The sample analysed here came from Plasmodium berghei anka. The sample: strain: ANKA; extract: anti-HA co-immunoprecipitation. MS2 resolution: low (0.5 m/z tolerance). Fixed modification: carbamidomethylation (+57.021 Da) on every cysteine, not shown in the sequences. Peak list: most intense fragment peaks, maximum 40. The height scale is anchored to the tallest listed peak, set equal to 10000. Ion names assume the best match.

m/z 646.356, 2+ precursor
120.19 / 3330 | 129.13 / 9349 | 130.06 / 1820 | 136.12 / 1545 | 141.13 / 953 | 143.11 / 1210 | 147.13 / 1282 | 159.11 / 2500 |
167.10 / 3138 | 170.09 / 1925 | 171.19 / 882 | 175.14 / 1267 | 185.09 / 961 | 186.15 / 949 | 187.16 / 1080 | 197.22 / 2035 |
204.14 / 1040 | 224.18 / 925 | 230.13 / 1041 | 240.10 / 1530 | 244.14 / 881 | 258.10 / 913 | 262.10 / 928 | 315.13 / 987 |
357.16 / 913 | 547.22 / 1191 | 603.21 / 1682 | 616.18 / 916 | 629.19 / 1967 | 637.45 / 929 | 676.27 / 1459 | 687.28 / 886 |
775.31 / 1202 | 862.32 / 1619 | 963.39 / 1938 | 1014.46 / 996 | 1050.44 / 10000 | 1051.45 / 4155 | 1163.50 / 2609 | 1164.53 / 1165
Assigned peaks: y1 175.14 | y4 547.22 | y5 676.27 | y6 775.31 | y7 862.32 | y8 963.39 | y9 1050.44 | y10 1163.50 | b6 616.18 | b2-H2O 224.18 | precursor-H2O^2 637.45 | y9 M+1 1051.45 | y10 M+1 1164.53
Hits:
  KISTSVEVLCR [secure, 99%]
Molecular formula: C54H98N16O18S; Theoretical neutral mass: 1290.6966 Da; Share of listed intensity explained: 39%; Observed mass: 1290.697 Da